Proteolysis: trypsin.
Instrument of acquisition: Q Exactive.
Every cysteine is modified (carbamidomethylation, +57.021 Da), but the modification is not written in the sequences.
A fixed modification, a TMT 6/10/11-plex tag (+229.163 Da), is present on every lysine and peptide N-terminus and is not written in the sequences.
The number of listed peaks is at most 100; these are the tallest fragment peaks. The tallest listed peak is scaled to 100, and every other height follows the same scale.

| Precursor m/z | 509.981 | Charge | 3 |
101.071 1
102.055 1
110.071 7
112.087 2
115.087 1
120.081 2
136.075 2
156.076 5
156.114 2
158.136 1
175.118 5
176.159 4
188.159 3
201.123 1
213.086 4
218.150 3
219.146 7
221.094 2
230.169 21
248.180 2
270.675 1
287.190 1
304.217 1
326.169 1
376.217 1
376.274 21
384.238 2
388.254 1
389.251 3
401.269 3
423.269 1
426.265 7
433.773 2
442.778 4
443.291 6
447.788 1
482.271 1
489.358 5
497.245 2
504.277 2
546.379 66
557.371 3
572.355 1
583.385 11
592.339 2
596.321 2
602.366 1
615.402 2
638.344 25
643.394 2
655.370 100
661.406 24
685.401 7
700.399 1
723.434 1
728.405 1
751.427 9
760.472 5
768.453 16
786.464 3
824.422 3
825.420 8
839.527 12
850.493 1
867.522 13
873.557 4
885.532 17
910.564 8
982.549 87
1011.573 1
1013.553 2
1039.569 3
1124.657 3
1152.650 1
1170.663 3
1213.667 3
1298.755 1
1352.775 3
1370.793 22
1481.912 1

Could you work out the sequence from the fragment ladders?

The 3+ precursor ion, m/z 509.981, has neutral mass 1526.921 Da.

In the y series, reading runs from the C-terminus and begins at water plus a proton (19.018):
y1 376.274: +357.256 = K(+229.16)
y2 489.358: +113.084 = L/I
y3 546.379: +57.021 = G
y4 661.406: +115.027 = D
y5 760.472: +99.066 = V
y6 873.557: +113.085 = L/I
The whole peptide (MH+) lies 654.37 above the last y ion, matching an unread stretch

b series, N-terminal end first, starting from the mass of a proton (1.007):
b1 287.190: +286.183 = G with the terminal +229.16
b2 443.291: +156.101 = R
b4 655.370: +212.079 = tentatively D + P, order unknown
b5 768.453: +113.083 = L/I
b6 867.522: +99.069 = V
b7 982.549: +115.027 = D
b8 1039.569: +57.020 = G
b9 1152.650: +113.081 = L/I
Beyond the last b ion, up to the whole peptide (MH+, less water): 357.27 = K(+229.16)

Sequence with mass gaps: GR[gap 212.079]LVDGLK. Read L as L or I.

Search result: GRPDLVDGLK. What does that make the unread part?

- PD: calculated 212.080, observed 212.079
Its calculated mass is 1526.919 Da, and the precursor gives 1526.921.

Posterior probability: 99%
Fragment matches:
376.27 y1
489.36 y2
546.38 y3
661.41 y4
760.47 y5
873.56 y6
287.19 b1
443.29 b2
270.68 b3 2+
655.37 b4
768.45 b5
867.52 b6
982.55 b7
1039.57 b8
1152.65 b9
643.39 y4-H2O
426.27 b2-NH3
638.34 b4-NH3
751.43 b5-NH3
376.22 b5-NH3 2+
850.49 b6-NH3
839.53 a6
1011.57 a8
1124.66 a9
213.09 int PD
326.17 int PDL
482.27 int RPDL
112.09 R-NH3 immonium
230.17 intact tag